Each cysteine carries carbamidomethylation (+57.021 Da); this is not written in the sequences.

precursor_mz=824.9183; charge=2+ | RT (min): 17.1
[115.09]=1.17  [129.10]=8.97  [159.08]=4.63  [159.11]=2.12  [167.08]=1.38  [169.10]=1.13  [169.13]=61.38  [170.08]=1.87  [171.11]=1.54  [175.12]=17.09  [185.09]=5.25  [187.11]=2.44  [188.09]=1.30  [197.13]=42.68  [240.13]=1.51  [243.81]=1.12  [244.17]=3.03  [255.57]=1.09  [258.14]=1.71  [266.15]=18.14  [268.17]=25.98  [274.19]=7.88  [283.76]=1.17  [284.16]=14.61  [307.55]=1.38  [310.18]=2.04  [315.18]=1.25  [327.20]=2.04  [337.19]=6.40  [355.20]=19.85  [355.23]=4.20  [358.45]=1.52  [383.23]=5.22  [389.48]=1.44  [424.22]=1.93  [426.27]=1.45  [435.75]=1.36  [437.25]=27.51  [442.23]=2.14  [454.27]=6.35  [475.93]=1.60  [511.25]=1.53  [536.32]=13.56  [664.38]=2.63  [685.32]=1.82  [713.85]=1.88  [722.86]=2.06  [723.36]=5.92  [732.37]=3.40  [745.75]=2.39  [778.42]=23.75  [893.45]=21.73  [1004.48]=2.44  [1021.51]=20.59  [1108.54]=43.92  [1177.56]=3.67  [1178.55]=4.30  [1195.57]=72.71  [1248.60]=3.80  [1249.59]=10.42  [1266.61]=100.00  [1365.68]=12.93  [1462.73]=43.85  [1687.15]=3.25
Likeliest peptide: VSPVASSQDNQVYVR
Reliability: 0.99
Competing matches: none found
Modified residues: none; Formula: C70H113N21O25; Precursor mass error: +0.2 ppm; Protein match: Chitin-binding protein CbpD (cbpD, Q9I589); Taxon: Pseudomonas aeruginosa; Precursor neutral mass: 1647.822 Da
Labelled peaks:
| m/z | ion |
|---|---|
| 159.08 | internal-AS |
| 159.11 | a2 |
| 167.08 | internal-SP-H2O |
| 169.10 | b2-H2O |
| 169.13 | internal-PV-CO |
| 171.11 | internal-VA |
| 175.12 | y1 |
| 185.09 | internal-SP |
| 187.11 | b2 |
| 197.13 | internal-PV |
| 240.13 | internal-VAS-H2O |
| 258.14 | internal-VAS |
| 266.15 | b3-H2O |
| 268.17 | internal-PVA |
| 274.19 | y2 |
| 284.16 | b3 |
| 355.20 | internal-SPVA |
| 355.23 | a4 |
| 383.23 | b4 |
| 426.27 | a5 |
| 437.25 | y3 |
| 442.23 | internal-PVASS |
| 454.27 | b5 |
| 511.25 | y8^2+ |
| 536.32 | y4 |
| 664.38 | y5 |
| 722.86 | y13-H2O^2+ |
| 723.36 | y13-NH3^2+ |
| 778.42 | y6 |
| 893.45 | y7 |
| 1004.48 | y8-NH3 |
| 1021.51 | y8 |
| 1108.54 | y9 |
| 1177.56 | y10-H2O |
| 1178.55 | y10-NH3 |
| 1195.57 | y10 |
| 1248.60 | y11-H2O |
| 1249.59 | y11-NH3 |
| 1266.61 | y11 |
| 1365.68 | y12 |
| 1462.73 | y13 |

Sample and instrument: Sample from Pseudomonas aeruginosa. The digestion used trypsin. For these measurements the instrument was Q Exactive.